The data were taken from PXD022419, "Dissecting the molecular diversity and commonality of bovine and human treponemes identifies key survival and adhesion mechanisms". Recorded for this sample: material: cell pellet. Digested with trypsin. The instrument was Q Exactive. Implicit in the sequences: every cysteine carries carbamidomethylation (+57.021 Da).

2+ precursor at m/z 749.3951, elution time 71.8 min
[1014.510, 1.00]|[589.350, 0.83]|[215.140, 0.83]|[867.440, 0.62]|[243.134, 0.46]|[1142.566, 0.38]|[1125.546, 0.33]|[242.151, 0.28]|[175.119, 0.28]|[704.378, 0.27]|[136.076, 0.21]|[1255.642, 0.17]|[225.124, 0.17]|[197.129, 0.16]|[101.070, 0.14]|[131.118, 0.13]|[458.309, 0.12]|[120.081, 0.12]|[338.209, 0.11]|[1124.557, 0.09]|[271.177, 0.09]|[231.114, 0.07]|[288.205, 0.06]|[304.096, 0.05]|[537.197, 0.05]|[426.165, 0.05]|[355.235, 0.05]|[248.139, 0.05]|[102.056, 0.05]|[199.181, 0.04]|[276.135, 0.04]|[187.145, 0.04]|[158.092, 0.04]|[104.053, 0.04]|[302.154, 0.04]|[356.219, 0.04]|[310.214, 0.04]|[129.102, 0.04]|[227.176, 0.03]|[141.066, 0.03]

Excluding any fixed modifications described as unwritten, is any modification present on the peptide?
None to report.

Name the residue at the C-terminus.
Arginine, symbol R.

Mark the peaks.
[(1014.510, "y8"), (589.350, "y5"), (215.140, "a2"), (867.440, "y7"), (243.134, "b2"), (1142.566, "y9"), (1125.546, "y9-NH3"), (242.151, "LQ internal"), (175.119, "y1"), (704.378, "y6"), (136.076, "imm Y"), (1255.642, "y10"), (225.124, "b2-H2O"), (101.070, "imm Q"), (458.309, "y4"), (120.081, "imm F"), (338.209, "b3-H2O"), (1124.557, "y9-H2O"), (271.177, "y2-NH3"), (288.205, "y2"), (304.096, "DMG internal"), (426.165, "FYD internal"), (355.235, "LLQ internal"), (248.139, "QF-CO internal"), (102.056, "a1"), (199.181, "LL-CO internal"), (276.135, "QF internal"), (158.092, "y1-NH3"), (104.053, "imm M"), (302.154, "MGI internal"), (356.219, "b3"), (227.176, "LL internal")]

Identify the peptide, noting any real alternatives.
1. ELLQFYDMGIIR 0.99